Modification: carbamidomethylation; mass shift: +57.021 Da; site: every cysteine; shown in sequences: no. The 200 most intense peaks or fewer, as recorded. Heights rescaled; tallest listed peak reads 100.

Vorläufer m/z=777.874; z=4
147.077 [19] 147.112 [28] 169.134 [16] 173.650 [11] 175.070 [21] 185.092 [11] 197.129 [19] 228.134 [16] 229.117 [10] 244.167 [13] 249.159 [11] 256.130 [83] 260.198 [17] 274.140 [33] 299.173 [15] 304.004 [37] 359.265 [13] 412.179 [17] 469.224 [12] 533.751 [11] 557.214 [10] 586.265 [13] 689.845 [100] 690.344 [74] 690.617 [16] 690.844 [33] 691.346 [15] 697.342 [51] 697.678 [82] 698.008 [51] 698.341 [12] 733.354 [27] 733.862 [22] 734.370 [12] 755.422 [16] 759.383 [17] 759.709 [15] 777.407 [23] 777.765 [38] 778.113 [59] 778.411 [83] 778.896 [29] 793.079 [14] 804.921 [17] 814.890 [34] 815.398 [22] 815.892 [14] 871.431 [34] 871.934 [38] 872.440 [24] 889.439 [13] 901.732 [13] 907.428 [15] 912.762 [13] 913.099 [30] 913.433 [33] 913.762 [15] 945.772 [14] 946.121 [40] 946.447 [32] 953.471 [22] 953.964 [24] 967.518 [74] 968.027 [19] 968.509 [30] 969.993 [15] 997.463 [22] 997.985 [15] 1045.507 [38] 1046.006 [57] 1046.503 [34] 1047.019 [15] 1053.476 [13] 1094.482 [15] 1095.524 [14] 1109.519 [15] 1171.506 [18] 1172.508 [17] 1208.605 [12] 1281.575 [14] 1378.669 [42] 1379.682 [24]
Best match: SSVVDDMVHSNPVLYSPGEQPDHCVVIK (confidence 99%)
Explained intensity: 48%; From protein: Inositol-3-phosphate synthase 1 (ISYNA1, Q2NL29); Residues: 357-384; Protein's organism: Bos taurus
Peak labels: 689.845 y12^2, 256.130 b3-H2O, 967.518 y8, 690.344 y12^2 13C, 1378.669 y12, 871.934 y15^2 13C, 871.431 y15^2, 814.890 y14^2, 274.140 b3, 913.433 y24^3 13C2, 690.844 y12^2 13C2, 913.099 y24^3 13C, 147.112 y1, 733.354 y13^2, 872.440 y15^2 13C2, 1379.682 y12 13C, 815.398 y14^2 13C, 733.862 y13^2 13C, 175.070 b2, 147.077 a2, 197.129 int PV, 1171.506 b11, 412.179 int PGEQ, 759.383 y20^3, 260.198 y2, 1172.508 b11 13C, 169.134 int PV-CO, 755.422 y6, 913.762 y24^3 13C3, 691.346 y12^2 13C3, 945.772 y25^3, 912.762 y24^3, 359.265 y3, 586.265 b11^2, 734.370 y13^2 13C2, 185.092 int SP

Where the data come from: Species of origin: Bos taurus. The sample was digested using trypsin. Which instrument and fragmentation? Q Exactive HF and HCD.